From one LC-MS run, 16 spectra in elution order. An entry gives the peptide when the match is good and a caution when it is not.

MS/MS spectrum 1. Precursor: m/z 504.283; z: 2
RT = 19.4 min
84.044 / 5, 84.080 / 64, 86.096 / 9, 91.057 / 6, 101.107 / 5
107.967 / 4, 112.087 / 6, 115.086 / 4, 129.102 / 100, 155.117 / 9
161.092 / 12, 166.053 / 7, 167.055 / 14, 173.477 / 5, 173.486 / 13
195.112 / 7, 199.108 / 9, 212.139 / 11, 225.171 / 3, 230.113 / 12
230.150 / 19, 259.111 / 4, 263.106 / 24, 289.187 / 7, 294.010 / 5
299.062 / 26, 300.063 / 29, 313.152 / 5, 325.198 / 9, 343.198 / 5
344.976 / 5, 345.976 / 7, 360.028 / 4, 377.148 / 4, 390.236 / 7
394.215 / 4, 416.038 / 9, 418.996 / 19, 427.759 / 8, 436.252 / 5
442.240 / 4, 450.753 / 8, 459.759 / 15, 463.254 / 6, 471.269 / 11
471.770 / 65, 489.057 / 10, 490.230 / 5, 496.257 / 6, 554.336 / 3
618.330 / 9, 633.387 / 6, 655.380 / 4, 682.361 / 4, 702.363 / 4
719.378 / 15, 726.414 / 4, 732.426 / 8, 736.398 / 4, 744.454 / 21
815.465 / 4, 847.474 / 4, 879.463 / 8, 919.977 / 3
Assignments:
161.09 y2 +AA
289.19 y3 +K
390.24 y4 +T
732.43 y7 +TQI
879.46 y8 +M(ox)
618.33 b5
719.38 b6 +T
847.47 b7 +K
459.76 b8++ +A
815.47 y8-CH4SO
212.14 b2-CH4SO
259.11 b2-NH3
655.38 b6-CH4SO
450.75 b8-H2O++
101.11 a1
84.04 imm(Q-NH3)
84.08 imm(K-NH3)
86.10 imm(L/I)
First choice: KM(ox)TQITKAA
Match confidence: highly likely, 95%
Modifications: oxidation on M2; Precursor neutral mass: 1006.551 Da

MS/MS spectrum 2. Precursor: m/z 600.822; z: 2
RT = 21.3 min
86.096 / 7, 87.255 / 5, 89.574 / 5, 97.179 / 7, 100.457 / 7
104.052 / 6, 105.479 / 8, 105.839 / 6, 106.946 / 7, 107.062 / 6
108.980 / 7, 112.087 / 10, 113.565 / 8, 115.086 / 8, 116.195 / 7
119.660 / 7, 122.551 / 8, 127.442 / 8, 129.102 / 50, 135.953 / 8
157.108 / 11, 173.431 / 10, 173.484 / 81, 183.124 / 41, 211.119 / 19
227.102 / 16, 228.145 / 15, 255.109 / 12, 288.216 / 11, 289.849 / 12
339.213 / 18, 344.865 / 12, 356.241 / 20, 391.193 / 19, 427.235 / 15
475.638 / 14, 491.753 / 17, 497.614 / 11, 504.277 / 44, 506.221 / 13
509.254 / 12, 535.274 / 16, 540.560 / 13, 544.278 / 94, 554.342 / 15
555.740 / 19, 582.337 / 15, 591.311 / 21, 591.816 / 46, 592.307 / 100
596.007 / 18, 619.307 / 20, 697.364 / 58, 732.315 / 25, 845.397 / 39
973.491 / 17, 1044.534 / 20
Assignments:
504.28 y4
619.31 y5 +D
845.40 y7 +PE
973.49 y8 +K
1044.53 y9 +A
228.15 b2 +RA
356.24 b3 +K
582.34 b5 +PE
697.36 b6 +D
427.24 b7++ +R
491.75 b8++ +E
535.27 b9++ +S
211.12 b2-NH3
339.21 b3-NH3
554.34 a5
591.82 parent-H2O++
592.31 parent-NH3++
227.10 int PE
86.10 imm(L/I)
112.09 imm(R-NH3)
First choice: RAKPEDRESL
Match confidence: almost certain, 99%
Modifications: none; Precursor neutral mass: 1199.629 Da

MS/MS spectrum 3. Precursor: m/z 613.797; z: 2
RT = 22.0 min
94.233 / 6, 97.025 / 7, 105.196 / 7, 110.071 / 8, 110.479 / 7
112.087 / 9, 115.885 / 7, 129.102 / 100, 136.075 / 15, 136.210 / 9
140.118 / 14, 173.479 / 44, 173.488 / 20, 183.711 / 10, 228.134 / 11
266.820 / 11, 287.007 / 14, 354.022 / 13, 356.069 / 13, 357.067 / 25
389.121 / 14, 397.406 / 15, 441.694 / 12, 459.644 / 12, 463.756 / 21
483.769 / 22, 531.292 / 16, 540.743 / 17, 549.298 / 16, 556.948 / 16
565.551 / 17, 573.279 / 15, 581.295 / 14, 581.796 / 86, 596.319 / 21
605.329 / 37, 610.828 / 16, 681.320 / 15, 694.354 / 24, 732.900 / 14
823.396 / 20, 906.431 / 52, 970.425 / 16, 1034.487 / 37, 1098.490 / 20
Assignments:
531.29 y4
694.35 y5 +Y
823.40 y6 +E
970.43 y7 +M(ox)
1098.49 y8 +Q
228.13 y2-H2O
906.43 y7-CH4SO
1034.49 y8-CH4SO
540.74 y8-H2O++
581.80 parent-CH4SO++
112.09 imm(R-NH3)
136.08 imm(Y)
First choice: KQM(ox)EYERQV
Match confidence: highly likely, 90%
Modifications: oxidation on M3; Precursor neutral mass: 1225.579 Da

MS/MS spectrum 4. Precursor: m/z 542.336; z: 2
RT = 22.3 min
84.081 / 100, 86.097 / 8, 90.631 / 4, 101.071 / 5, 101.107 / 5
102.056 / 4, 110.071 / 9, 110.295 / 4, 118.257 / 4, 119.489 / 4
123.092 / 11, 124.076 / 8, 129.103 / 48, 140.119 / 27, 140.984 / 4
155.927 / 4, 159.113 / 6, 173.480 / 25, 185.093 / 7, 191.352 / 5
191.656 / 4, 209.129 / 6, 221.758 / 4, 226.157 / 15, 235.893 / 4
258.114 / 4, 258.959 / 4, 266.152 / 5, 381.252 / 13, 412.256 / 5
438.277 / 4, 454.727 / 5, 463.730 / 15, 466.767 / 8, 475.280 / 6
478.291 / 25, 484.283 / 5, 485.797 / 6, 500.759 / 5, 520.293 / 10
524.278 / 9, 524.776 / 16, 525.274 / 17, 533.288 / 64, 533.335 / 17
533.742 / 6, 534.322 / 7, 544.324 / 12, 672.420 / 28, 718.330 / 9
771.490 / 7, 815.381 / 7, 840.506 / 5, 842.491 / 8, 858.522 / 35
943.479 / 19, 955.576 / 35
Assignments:
544.32 y5
672.42 y6 +K
771.49 y7 +V
858.52 y8 +S
955.58 y9 +P
478.29 y9++
226.16 b2 +KP
412.26 b4 +SV
840.51 y8-H2O
209.13 b2-NH3
101.11 a1
533.34 parent-H2O++
84.08 imm(K-NH3)
86.10 imm(L/I)
101.07 imm(Q)
First choice: KPSVKGRAQL
Match confidence: almost certain, 98%
Modifications: none; Precursor neutral mass: 1082.657 Da

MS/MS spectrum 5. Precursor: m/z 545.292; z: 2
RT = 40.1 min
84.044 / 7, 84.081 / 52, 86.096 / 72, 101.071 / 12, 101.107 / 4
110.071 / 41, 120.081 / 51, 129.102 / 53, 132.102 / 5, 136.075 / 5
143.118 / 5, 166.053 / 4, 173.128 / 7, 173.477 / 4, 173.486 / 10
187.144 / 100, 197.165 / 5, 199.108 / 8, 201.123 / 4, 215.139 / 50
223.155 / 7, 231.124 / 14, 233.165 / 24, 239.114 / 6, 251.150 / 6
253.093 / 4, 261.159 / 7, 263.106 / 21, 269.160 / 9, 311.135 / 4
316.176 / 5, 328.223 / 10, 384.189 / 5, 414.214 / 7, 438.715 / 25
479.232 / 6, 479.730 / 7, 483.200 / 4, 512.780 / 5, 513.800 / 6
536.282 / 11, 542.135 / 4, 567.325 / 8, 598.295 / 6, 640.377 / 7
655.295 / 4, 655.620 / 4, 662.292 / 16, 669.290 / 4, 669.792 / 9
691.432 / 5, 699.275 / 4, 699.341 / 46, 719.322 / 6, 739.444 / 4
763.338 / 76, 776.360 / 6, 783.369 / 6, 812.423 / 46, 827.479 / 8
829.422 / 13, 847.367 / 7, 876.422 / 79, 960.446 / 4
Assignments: no ion series assigned
First choice: no peptide assigned
Precursor neutral mass: 1088.569 Da

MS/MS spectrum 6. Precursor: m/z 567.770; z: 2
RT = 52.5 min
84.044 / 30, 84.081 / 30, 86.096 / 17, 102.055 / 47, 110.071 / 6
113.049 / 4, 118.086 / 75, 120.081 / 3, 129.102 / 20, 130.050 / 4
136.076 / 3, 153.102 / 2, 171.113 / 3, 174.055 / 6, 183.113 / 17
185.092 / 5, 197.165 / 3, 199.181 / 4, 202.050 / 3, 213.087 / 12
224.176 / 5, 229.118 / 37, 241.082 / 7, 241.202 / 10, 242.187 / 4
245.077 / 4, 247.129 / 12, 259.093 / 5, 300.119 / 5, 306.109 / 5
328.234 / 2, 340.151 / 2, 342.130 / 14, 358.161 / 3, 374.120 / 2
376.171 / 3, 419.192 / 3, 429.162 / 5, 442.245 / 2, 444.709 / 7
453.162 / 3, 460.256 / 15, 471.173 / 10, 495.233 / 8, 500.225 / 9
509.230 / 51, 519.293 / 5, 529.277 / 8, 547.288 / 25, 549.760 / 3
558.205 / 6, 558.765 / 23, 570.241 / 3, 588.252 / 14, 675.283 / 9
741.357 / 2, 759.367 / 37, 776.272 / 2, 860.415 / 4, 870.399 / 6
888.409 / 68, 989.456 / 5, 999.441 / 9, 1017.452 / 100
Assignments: no ion series assigned
First choice: no reliable match
Precursor neutral mass: 1133.525 Da

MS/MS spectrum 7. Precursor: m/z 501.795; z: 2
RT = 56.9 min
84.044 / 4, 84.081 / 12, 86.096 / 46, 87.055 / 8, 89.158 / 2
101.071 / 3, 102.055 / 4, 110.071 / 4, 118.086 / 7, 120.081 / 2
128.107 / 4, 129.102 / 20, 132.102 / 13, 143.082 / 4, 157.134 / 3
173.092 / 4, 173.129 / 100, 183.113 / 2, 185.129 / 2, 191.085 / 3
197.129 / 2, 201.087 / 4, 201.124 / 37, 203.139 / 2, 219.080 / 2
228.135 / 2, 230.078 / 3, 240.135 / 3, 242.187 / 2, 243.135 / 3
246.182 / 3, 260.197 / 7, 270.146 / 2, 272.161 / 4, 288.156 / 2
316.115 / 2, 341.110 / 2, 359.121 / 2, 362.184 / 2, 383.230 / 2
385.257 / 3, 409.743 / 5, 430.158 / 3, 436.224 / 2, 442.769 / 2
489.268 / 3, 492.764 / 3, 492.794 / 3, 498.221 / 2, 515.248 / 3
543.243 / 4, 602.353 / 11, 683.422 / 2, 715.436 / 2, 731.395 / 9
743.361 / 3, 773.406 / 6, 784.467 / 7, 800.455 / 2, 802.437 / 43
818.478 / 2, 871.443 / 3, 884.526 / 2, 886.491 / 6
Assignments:
118.09 y1 +V
246.18 y2 +K
489.27 y4 +NE
602.35 y5 +I
715.44 y6 +I
201.12 b2 +SL
288.16 b3 +S
183.11 b2-H2O
270.15 b3-H2O
383.23 b4-H2O
173.13 a2
492.79 parent-H2O++
228.14 int IN
84.04 imm(E-H2O)
84.08 imm(K-NH3)
86.10 imm(L/I)
87.06 imm(N)
102.06 imm(E)
First choice: SLSIINEKV
Match confidence: highly likely, 95%
Modifications: none; Precursor neutral mass: 1001.575 Da
Apparently also in the isolation window: SLAEDNLKL (2+), giving y1 132.10, y2 260.20, b3 272.16, y6 731.40, b7 743.36, y7 802.44

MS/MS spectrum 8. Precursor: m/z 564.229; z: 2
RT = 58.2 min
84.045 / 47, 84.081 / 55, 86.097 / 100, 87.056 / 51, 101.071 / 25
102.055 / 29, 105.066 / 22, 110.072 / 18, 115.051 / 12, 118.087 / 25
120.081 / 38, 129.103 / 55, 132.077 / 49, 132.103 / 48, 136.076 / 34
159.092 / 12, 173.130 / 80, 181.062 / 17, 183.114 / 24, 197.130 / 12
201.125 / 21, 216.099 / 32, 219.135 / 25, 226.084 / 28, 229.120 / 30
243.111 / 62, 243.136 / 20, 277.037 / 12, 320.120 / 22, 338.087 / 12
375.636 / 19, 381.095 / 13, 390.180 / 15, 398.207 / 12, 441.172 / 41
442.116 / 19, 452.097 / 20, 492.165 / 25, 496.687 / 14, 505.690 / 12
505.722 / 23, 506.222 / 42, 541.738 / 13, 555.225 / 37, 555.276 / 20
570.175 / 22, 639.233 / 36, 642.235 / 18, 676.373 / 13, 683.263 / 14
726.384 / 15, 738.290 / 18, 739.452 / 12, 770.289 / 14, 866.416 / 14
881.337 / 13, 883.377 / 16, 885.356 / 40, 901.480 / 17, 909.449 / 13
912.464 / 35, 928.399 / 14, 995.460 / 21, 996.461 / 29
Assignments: no ion series assigned
First choice: no reliable match
Precursor neutral mass: 1126.443 Da

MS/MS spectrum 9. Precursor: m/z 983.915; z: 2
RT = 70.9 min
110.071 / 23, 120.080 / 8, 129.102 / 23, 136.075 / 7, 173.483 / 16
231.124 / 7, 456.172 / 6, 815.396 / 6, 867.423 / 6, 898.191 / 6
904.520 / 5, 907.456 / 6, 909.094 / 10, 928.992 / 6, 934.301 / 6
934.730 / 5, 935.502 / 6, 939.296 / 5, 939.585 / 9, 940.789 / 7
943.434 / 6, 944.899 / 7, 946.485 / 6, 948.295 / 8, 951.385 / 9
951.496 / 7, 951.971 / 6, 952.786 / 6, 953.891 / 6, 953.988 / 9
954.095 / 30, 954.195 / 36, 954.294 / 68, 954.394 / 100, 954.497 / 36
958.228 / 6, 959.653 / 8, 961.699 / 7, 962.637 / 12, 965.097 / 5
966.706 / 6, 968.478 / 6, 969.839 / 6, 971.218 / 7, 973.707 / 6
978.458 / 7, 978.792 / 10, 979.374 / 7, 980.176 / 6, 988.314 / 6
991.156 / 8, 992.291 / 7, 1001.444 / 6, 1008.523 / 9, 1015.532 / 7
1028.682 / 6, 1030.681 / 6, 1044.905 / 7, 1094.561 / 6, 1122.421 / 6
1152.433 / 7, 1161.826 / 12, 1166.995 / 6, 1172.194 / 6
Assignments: no ion series assigned
First choice: unknown
Precursor neutral mass: 1965.815 Da

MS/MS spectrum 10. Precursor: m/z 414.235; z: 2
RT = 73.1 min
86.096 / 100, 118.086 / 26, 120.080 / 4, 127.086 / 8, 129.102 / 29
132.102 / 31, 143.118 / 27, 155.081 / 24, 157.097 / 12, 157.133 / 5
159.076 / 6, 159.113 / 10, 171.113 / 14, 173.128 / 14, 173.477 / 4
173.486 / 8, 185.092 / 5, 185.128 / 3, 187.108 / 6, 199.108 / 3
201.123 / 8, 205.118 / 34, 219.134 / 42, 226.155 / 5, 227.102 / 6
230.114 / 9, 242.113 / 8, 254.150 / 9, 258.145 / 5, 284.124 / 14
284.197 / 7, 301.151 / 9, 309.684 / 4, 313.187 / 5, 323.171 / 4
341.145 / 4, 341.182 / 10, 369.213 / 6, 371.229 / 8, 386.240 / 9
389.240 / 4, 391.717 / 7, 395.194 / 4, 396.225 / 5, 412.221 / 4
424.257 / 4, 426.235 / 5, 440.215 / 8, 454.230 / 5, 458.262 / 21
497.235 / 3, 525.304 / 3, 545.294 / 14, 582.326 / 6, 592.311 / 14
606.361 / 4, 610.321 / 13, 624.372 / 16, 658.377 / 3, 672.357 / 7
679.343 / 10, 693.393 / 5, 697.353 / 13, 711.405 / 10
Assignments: no ion series assigned
First choice: unassigned
Precursor neutral mass: 826.455 Da
Part of the spectrum fits: GLISPGVSV (2+), giving y1 118.09, b2 171.11, y2 205.12, b3 284.20, b4 371.23, y5 458.26, b6 525.30, y6 545.29, b7 624.37, y7 658.38, b8 711.41

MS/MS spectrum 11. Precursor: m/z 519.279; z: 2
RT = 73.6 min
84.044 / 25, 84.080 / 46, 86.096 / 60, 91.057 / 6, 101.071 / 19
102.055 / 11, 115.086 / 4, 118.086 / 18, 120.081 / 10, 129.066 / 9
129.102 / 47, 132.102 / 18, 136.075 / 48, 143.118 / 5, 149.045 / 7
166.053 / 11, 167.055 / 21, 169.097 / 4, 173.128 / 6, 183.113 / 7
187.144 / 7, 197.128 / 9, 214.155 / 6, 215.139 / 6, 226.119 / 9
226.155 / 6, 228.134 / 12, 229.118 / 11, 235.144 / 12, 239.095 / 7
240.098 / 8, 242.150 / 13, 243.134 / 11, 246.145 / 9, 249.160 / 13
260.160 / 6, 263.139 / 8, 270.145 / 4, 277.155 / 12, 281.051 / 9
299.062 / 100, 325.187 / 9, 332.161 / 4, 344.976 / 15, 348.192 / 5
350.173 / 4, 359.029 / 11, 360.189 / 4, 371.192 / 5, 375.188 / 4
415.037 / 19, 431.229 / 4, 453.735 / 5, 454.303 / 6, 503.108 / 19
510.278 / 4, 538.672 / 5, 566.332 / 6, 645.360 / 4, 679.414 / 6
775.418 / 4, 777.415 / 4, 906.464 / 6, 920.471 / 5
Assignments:
118.09 y1 +V
246.15 y2 +Q
375.19 y3 +E
775.42 y7
263.14 b2 +YV
350.17 b3 +S
920.47 b8
228.13 y2-H2O
229.12 y2-NH3
332.16 b3-H2O
431.23 b4-H2O
645.36 b6-H2O
235.14 a2
510.28 parent-H2O++
371.19 int LEQ
84.04 imm(E-H2O)
86.10 imm(L/I)
101.07 imm(Q)
102.06 imm(E)
136.08 imm(Y)
First choice: YVSVTLEQV
Match confidence: highly likely, 90%
Modifications: none; Precursor neutral mass: 1036.543 Da

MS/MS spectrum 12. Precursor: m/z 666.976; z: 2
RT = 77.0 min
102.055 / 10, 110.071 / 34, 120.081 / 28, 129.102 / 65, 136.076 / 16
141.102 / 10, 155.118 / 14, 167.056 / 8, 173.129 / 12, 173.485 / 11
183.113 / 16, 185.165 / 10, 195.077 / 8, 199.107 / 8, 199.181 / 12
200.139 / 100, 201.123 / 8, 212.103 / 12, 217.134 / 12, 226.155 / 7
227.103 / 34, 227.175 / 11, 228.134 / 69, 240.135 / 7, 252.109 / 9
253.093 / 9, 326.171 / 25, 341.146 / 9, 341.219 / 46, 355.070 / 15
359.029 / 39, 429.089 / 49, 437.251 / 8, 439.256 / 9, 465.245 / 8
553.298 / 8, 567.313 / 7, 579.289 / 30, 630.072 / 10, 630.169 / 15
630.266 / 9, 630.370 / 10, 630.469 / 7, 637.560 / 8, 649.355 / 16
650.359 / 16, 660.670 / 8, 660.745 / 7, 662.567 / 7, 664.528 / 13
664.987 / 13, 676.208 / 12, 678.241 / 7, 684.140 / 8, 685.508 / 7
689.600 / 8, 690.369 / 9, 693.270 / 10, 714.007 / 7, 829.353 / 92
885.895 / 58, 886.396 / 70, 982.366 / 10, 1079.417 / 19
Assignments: no ion series assigned
First choice: unidentified
Precursor neutral mass: 1331.937 Da

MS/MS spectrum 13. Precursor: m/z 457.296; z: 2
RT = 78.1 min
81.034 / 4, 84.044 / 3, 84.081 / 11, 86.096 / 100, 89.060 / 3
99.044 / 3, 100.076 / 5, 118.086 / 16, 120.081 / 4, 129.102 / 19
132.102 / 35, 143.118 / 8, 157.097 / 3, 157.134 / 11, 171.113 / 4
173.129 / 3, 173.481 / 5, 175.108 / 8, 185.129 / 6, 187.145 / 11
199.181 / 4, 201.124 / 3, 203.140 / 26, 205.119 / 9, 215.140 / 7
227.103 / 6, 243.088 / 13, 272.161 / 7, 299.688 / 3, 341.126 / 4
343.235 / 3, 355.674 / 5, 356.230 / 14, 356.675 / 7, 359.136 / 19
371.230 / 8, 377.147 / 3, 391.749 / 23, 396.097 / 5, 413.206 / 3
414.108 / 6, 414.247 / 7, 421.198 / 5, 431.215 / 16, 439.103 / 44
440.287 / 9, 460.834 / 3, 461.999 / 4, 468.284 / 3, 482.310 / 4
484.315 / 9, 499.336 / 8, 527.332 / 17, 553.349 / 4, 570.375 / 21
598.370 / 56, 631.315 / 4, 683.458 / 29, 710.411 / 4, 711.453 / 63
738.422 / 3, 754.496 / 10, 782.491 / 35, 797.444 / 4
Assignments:
132.10 y1 +L
203.14 y2 +A
414.25 b3 +REK
527.33 b4 +L
598.37 b5 +A
299.69 b5++
711.45 b6 +L
356.23 b6++
782.49 b7 +A
391.75 b7++
185.13 y2-H2O
499.34 a4
570.38 a5
683.46 a6
754.50 a7
84.04 imm(E-H2O)
84.08 imm(K-NH3)
86.10 imm(L/I)
First choice: REKLALAL
Match confidence: about even, 40%
Other candidates: VARSLALAL [less likely, 35%]
Precursor neutral mass: 912.577 Da
Apparently also in the isolation window: TLGVIPESV (2+), giving y1 118.09, y2 205.12, b2 215.14, b3 272.16, b4 371.23, y4 431.22, b5 484.32, b7 710.41, b8 797.44

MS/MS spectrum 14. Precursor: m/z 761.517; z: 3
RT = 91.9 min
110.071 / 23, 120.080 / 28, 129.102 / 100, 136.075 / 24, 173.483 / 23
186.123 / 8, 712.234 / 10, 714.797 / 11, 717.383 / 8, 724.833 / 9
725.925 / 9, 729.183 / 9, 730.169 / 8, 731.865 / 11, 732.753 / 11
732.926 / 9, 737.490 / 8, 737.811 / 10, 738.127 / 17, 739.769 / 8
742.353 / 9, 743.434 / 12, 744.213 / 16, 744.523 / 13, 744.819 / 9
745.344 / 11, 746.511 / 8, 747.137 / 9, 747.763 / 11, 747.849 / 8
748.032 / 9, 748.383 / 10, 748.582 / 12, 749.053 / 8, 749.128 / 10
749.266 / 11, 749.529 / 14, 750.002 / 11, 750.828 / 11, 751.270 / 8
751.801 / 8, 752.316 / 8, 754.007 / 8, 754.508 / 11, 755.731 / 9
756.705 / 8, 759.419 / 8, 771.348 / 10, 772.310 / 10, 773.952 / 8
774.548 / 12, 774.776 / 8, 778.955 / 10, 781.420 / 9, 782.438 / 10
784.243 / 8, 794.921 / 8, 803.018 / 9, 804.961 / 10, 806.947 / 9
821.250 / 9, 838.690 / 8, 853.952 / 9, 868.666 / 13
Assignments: no ion series assigned
First choice: no peptide assigned
Precursor neutral mass: 2281.529 Da

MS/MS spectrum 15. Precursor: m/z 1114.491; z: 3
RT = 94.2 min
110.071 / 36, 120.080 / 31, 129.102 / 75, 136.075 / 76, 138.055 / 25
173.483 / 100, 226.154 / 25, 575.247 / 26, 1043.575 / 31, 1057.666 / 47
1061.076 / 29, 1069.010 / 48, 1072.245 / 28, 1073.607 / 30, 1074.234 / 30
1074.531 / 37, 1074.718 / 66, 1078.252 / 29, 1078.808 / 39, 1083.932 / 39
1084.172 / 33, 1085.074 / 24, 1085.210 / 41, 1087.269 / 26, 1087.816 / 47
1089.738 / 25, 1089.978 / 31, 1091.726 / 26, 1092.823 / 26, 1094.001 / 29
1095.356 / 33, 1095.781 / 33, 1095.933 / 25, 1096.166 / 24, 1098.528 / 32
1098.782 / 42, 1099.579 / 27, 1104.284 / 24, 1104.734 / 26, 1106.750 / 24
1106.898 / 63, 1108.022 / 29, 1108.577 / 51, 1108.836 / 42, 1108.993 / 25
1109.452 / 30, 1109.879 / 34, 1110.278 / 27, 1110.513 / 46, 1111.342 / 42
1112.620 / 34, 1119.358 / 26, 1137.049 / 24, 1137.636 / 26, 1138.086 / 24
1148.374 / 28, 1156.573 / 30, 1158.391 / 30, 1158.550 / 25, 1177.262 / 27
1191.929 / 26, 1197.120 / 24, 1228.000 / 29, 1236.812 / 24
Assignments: no ion series assigned
First choice: no reliable match
Precursor neutral mass: 3340.451 Da

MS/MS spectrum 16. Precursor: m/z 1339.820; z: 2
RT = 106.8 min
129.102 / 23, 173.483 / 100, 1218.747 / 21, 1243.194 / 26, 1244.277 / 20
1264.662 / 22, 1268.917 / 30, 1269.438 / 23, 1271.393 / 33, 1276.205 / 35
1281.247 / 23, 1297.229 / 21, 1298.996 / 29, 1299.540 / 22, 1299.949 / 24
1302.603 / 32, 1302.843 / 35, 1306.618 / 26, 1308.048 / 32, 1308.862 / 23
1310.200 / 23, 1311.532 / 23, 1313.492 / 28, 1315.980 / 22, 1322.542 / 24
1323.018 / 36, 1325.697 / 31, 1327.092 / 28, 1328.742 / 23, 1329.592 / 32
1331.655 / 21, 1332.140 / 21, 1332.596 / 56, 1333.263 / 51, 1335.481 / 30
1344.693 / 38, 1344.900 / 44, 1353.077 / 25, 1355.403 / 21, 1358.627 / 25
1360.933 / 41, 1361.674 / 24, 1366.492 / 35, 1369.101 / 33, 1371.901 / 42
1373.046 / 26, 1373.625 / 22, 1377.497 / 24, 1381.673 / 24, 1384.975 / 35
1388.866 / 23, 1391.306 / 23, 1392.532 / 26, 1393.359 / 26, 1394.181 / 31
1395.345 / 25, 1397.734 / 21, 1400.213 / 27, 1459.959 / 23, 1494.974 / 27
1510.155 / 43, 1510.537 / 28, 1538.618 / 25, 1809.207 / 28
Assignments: no ion series assigned
First choice: unknown
Precursor neutral mass: 2677.625 Da

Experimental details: The sample is from Homo sapiens. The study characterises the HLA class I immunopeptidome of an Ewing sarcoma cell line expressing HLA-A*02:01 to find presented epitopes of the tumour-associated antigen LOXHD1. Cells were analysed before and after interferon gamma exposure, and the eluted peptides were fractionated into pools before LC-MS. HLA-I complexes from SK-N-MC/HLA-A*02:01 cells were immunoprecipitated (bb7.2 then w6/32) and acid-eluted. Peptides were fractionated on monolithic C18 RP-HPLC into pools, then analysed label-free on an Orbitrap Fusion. Conditions of this sample: run type: fraction series; strain: SK-N-MC expressing HLA-A*02:01; material: cells; health: Ewing sarcoma; treatment: interferon gamma; dose: 100 IU/mL; time: 24 h; extract: HLA class I peptides (bb7.2 immunoprecipitation); fraction: 10. Was there a digestion step? No, the peptides were measured without protease treatment. Fragment spectra were generated by HCD and measured on Orbitrap Fusion.